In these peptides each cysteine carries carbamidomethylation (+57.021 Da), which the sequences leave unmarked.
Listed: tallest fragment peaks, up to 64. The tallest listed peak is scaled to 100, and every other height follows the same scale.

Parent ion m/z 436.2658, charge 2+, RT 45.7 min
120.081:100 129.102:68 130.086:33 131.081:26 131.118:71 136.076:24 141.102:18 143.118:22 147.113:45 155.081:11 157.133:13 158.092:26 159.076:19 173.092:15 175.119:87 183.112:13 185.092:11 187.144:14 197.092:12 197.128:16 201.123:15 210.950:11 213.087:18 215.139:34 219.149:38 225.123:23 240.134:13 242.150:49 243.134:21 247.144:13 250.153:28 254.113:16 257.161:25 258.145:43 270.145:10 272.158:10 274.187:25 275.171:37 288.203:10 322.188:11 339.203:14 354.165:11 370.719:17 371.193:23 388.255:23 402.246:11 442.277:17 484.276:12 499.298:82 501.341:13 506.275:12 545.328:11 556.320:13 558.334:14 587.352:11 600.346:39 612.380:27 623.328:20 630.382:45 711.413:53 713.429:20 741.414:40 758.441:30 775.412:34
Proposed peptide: LQELIQK (0.90)
Modified residues: none
Theoretical neutral mass: 870.5175 Da
Matched intensity: 32%
Cleavages seen: 6 of 6
Stretches of unproven order: none
Assignments: y(1)-H2O 129.102 | b(2) 242.150 | y(1) 147.113 | y(5) 630.382 | y(2)-NH3 258.145 | y(6)-NH3 741.414 | y(2) 275.171 | y(1)-NH3 130.086 | y(6) 758.441 | y(2)-H2O 257.161 | b(3) 371.193 | y(3) 388.255 | b(2)-NH3 225.123 | y(6)-H2O++ 370.719 | y(4) 501.341 | b(4) 484.276 | b(3)-NH3 354.165

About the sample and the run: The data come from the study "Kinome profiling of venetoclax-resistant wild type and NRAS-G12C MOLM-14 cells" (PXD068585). In terms of species, the sample is from Homo sapiens. Experimental condition: strain: MOLM-14; material: cells; genotype: NRAS G12C; extract: multiplexed kinase inhibitor bead enrichment. Enzymatic digestion was performed using trypsin. How were the spectra acquired? On Q Exactive HF, using HCD.